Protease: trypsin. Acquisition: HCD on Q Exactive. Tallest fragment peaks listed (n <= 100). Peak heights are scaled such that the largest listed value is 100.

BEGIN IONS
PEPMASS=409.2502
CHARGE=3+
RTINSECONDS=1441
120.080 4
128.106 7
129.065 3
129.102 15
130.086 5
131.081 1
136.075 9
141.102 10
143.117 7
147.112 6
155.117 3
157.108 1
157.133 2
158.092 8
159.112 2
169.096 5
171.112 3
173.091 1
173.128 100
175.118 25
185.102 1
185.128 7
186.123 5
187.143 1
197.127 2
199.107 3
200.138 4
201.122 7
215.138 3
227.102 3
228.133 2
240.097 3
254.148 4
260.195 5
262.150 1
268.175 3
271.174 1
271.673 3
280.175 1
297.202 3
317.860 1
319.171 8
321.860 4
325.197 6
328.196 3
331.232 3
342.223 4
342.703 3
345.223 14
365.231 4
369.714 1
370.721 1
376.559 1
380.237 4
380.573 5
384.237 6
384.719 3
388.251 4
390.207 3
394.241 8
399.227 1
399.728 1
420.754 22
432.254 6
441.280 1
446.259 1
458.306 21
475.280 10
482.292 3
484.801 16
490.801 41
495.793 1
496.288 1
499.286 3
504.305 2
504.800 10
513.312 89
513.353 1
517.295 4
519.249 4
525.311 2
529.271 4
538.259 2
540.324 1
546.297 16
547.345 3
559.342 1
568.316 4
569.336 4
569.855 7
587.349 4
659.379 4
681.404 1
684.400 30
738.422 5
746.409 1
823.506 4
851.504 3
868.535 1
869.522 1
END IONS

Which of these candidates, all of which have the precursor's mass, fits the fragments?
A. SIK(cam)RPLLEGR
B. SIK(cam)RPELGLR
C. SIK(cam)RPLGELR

B, SIK(cam)RPELGLR.

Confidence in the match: 90%
Peak labels: 143.12 internal LG-CO | 157.11 y(1)-H2O | 158.09 y(1)-NH3 | 171.11 internal LG | 173.13 a(2) | 175.12 y(1) | 199.11 internal PE-CO | 201.12 b(2) | 227.10 internal PE | 271.17 y(2)-NH3 | 271.67 b(4)²⁺ | 328.20 y(3)-NH3 | 342.22 internal K(cam)R | 342.70 y(6)²⁺ | 345.22 y(3) | 380.24 y(9)³⁺ | 384.72 b(6)²⁺ | 420.75 y(7)²⁺ | 432.25 b(7)-H2O²⁺ | 441.28 y(4)-NH3 | 458.31 y(4) | 496.29 internal RPEL | 504.31 y(8)-H2O²⁺ | 504.80 y(8)-NH3²⁺ | 513.31 y(8)²⁺ | 525.31 b(4)-NH3 | 568.32 internal K(cam)RPE | 569.34 y(5)-H2O | 569.86 y(9)²⁺ | 587.35 y(5) | 684.40 y(6)